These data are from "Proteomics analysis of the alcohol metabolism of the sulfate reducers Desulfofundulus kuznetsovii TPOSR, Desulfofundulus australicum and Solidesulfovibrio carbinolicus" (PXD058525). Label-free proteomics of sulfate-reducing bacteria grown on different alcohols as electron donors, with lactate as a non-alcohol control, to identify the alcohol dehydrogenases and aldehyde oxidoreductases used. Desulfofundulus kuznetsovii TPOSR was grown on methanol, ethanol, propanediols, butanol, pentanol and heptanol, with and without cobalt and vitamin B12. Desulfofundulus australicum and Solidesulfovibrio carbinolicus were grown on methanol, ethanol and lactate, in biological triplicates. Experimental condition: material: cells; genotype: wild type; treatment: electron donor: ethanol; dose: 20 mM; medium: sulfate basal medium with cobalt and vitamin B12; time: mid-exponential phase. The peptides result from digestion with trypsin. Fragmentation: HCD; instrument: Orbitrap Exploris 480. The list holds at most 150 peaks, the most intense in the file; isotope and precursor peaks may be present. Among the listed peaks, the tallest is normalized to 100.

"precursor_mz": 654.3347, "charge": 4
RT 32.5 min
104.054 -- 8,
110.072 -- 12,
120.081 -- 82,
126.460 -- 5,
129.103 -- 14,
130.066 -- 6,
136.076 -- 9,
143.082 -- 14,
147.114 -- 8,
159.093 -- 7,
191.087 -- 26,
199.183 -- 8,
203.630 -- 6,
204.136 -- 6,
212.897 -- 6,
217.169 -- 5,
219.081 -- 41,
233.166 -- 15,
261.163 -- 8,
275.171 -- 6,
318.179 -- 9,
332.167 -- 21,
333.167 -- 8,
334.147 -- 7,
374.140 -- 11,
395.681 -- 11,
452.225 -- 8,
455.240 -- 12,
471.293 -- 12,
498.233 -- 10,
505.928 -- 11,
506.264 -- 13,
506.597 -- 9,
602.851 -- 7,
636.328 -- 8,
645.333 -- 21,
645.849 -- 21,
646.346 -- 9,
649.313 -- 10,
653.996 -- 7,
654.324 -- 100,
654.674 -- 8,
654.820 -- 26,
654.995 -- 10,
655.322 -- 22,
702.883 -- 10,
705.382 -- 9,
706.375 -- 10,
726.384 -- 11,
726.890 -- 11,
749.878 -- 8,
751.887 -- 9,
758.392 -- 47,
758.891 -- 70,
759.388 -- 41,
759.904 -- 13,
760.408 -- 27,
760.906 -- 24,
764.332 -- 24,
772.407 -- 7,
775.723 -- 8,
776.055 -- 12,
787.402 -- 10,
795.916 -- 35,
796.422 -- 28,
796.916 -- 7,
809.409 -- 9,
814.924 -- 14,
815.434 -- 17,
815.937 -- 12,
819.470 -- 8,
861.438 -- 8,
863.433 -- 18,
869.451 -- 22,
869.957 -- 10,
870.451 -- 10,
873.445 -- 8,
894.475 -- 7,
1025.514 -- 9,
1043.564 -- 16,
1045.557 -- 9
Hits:
  FIDSWDLFADNSGNFSAKKPVAGK: 0.90
Modifications: none; Elemental formula: C120H176N30O36; Calculated mass: 2613.2864 Da; Bonds covered: 11 of 23; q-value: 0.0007; From protein: DUF459 domain-containing protein (C3Y92_12280, A0A4P6HMK9); Protein positions: 235-258; Measured neutral mass: 2613.310 Da
Marked peaks: [(120.081, "immonium F"), (129.103, "y1-18"), (147.114, "y1"), (159.093, "immonium W"), (204.136, "y2"), (233.166, "a2"), (261.163, "b2"), (275.171, "y3"), (471.293, "y5"), (649.313, "b5"), (702.883, "y14(2+)"), (751.887, "y15-17(2+)"), (760.408, "y15(2+)"), (760.906, "y15(2+) iso1"), (764.332, "b6"), (787.402, "y16-17(2+)"), (795.916, "y16(2+)"), (796.422, "y16(2+) iso1"), (869.451, "y17(2+)"), (869.957, "y17(2+) iso1"), (870.451, "y17(2+) iso2")]
Probably co-isolated: SMILPEM(+15.99)VGLTFAVHNGK/3 at m/z 654.01, with b2 219.081, y3 318.179, b3 332.167, y4 455.240, y10 1043.564